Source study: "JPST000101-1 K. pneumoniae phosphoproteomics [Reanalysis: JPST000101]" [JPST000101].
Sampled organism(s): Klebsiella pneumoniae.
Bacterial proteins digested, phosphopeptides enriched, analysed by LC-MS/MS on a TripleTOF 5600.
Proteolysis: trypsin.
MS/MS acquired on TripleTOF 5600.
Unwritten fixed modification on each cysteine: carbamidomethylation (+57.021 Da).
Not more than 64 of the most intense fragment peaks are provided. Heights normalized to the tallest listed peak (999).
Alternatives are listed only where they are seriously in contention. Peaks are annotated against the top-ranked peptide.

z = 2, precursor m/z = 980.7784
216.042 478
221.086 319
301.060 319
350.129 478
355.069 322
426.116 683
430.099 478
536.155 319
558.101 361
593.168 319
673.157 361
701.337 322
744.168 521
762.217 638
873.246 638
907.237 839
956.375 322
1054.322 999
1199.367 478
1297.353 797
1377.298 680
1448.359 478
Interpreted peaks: y4 (762.217), y6 (1054.322), y7 (1297.353), b2 (301.060), b3 (430.099), b4 (593.168), b6 (907.237), y5-H2O (873.246), a1 (216.042)
Proposed peptide: Y[+79.9663]GEYAY[+79.9663]YEY[+79.9663]EY[+79.9663]K - good, 95%
Calculated mass: 1959.5372 Da; Precursor error: +2.6 ppm; Share of listed intensity explained: 49%; Bonds covered: 6 of 11; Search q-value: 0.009; Neutral mass: 1959.542 Da